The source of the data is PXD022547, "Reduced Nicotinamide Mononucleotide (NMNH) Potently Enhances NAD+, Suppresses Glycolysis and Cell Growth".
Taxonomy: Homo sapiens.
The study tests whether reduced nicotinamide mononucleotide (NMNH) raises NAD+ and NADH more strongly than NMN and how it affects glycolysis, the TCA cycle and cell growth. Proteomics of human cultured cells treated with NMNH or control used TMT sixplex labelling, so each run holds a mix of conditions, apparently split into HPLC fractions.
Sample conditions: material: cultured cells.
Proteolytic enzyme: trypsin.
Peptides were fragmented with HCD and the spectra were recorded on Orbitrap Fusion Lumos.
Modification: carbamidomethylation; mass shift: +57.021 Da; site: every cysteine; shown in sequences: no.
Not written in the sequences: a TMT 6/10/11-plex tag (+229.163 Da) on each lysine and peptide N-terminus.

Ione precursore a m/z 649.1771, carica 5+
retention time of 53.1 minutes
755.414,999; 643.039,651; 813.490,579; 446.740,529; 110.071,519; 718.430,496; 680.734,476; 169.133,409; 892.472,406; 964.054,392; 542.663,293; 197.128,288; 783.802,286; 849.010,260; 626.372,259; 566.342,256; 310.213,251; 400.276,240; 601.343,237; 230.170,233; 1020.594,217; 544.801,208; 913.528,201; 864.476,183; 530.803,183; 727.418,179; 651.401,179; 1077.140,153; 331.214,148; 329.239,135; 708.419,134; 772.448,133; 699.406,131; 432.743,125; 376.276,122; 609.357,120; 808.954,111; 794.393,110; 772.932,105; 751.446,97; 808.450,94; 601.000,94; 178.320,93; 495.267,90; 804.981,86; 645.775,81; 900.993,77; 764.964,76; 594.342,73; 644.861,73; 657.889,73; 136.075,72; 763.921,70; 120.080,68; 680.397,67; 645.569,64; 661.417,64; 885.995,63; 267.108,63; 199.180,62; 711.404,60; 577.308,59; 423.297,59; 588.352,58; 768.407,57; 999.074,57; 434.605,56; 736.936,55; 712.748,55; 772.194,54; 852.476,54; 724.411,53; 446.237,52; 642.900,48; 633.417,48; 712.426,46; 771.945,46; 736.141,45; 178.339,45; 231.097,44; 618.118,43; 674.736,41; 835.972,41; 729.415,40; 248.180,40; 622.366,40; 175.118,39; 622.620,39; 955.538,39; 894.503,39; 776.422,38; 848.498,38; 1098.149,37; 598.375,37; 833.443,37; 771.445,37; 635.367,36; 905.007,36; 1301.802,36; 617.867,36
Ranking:
* VAPEEHPTLLTEAPLNPKANREK	high
PTMs: only the fixed ones | Theoretical neutral mass: 3240.8439 Da | Explained intensity: 30% | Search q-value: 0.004 | Precursor neutral mass: 3240.849 Da | Residues the ladder does not order: P3-E4, T8-N20, R21-E22
Fragment matches:
ion	m/z
imm(H)	110.071
tag ion	230.170
b1	329.239
y3++	331.214
y1	376.276
b2	400.276
b6++	446.740
b7++	495.267
a4	598.375
b4	626.372
precursor-H2O^5	645.569
precursor-NH3^5	645.775
y3	661.417
a5	727.418
b5	755.414
a6	864.476
b6	892.472